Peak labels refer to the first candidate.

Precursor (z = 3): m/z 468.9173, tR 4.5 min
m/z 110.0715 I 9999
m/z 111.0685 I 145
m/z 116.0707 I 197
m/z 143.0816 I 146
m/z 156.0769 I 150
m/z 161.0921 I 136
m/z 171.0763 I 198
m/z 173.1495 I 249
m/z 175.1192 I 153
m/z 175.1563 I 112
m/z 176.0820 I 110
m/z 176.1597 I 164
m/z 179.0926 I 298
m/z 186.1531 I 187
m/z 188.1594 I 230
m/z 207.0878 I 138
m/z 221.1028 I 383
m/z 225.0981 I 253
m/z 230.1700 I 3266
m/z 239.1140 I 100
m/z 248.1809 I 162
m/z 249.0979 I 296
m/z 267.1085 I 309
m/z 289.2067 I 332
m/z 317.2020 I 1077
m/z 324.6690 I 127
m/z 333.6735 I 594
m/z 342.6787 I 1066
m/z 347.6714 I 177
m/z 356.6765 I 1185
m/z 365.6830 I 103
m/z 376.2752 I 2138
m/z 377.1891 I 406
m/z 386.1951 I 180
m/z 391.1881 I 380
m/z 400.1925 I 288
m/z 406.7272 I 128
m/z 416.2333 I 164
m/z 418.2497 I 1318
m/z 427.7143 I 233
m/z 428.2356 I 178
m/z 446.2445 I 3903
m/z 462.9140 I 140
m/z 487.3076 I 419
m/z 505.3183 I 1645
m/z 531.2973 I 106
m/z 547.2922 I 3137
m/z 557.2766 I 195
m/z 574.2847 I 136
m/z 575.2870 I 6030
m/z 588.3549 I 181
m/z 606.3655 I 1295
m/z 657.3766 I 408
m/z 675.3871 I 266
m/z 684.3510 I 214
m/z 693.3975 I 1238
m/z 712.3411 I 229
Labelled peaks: 110.0715 = Imm-H, 207.0878 = HS-H2O internal, 225.0981 = HS internal, 230.1700 = cleaved tag, 239.1140 = EH-CO internal, 249.0979 = EH-H2O internal, 267.1085 = EH internal, 289.2067 = a1, 317.2020 = b1, 347.6714 = b4-H2O^2+, 356.6765 = b4^2+, 376.2752 = y1, 391.1881 = b5-H2O^2+, 400.1925 = b5^2+, 406.7272 = y5-H2O^2+, 418.2497 = a2, 428.2356 = b2-H2O, 446.2445 = b2, 462.9140 = precursor-H2O^3+, 487.3076 = y2-H2O, 505.3183 = y2, 547.2922 = a3, 557.2766 = b3-H2O, 575.2870 = b3, 588.3549 = y3-H2O, 606.3655 = y3, 675.3871 = y4-H2O, 684.3510 = a4, 693.3975 = y4, 712.3411 = b4
Likeliest peptide: (+229.16)-SEEHSTEK(+229.16)
Conf.: confident, 99%
Alternative assignments: nothing close
Molecular formula: C53[13C]8H99N13[15N]2O22
Calculated monoisotopic mass: 1403.7298 Da
Bond coverage: 7 of 7
Protein match: Cupin type-1 domain-containing protein (KIW84_024656, A0A9D5BCZ9)
Position in protein: 33-40
Protein's organism: Pisum sativum
Precursor neutral mass: 1403.730 Da

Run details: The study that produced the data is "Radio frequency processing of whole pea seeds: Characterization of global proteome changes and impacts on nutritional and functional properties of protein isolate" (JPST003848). Derived from Lathyrus oleraceus subsp. oleraceus. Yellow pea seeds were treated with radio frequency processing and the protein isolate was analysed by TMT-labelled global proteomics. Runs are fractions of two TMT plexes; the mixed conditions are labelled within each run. Cleaved with trypsin. Run on Q Exactive, fragmented with HCD.